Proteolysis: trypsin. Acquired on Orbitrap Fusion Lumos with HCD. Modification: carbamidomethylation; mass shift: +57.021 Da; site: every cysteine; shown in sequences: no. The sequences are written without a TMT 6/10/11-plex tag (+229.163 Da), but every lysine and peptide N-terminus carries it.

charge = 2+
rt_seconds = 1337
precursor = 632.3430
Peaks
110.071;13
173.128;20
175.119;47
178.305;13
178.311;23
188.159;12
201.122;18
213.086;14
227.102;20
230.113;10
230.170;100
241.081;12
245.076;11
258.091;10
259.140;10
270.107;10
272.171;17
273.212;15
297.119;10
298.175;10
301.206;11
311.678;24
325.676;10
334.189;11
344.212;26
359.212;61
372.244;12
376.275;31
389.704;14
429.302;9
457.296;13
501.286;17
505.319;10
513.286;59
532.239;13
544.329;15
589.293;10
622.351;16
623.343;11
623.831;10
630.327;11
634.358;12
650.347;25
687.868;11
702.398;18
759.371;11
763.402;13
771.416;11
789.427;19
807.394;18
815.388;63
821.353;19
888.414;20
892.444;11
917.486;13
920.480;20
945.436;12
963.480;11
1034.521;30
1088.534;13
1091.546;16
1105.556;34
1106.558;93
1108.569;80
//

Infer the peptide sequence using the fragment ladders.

The neutral mass calculated from the precursor m/z 632.3430 and charge 2+ is 1262.671 Da.

y ladder, starting at 19.018 for water plus a proton, read from the C-terminus:
y1 376.275: +357.257 = K(+229.16)
y2 505.319: +129.044 = E
y3 634.358: +129.039 = E
y4 763.402: +129.044 = E
y5 892.444: +129.042 = E
y6 963.480: +71.036 = A
What is left from the last y ion to MH+: 300.20 = A with the terminal +229.16

From a start of one proton (1.007), the b ions read from the N-terminal end:
b1 301.206: +300.199 = A with the terminal +229.16
b2 372.244: +71.038 = A
b3 501.286: +129.042 = E
b4 630.327: +129.041 = E
b5 759.371: +129.044 = E
b6 888.414: +129.043 = E
Last b ion to MH+ minus water: 357.25 = K(+229.16)

AAEEEEK matches; calculated mass 1262.676 Da.

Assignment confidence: 0.99
Fragment ions: {"230.170": "tag ion", "273.212": "a1", "301.206": "b1", "372.244": "b2", "376.275": "y1", "501.286": "b3", "505.319": "y2", "623.343": "p-H2O^2+", "623.831": "p-NH3^2+", "630.327": "b4", "634.358": "y3", "759.371": "b5", "763.402": "y4", "888.414": "b6", "892.444": "y5", "963.480": "y6"}